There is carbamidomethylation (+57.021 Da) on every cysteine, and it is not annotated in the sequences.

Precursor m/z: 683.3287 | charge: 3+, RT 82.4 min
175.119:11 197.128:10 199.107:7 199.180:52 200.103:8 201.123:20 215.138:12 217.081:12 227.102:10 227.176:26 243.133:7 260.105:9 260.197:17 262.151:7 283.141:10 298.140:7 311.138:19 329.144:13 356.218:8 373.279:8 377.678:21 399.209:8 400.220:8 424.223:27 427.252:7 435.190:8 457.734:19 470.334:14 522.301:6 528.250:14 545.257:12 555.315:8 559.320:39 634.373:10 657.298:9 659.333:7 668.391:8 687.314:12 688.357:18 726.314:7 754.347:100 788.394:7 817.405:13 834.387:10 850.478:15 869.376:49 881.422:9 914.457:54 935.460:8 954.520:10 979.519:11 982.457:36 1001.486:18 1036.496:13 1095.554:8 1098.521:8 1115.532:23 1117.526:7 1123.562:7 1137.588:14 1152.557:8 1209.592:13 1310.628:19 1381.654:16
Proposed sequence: VCEAGGLFVNSPEEPSLSR
Probability: 99%
Next best: none close
Chemical formula: C87H138N24O31S
Theoretical neutral mass: 2046.9681 Da
Share of listed intensity explained: 23%
Organism: Homo sapiens
Residues the ladder does not order: V1-C2, E3-L7, P15-L17
Annotation: y1 (175.119); y2 (262.151); y5 (559.320); y6 (688.357); y7 (817.405); y8 (914.457); y8 2+ (457.734); y9 (1001.486); y10 (1115.532); b2 (260.105); b7 (687.314); b8 (834.387)

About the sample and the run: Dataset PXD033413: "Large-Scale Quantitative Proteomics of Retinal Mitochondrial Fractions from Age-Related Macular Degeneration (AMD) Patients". Sample source (organism): Homo sapiens. Sample conditions: material: retinal pigment epithelium, organelle-enriched fraction; clinical group: early AMD (Minnesota Grading System stage 2). The proteins underwent trypsin digestion. Spectra were acquired on Orbitrap Fusion Lumos.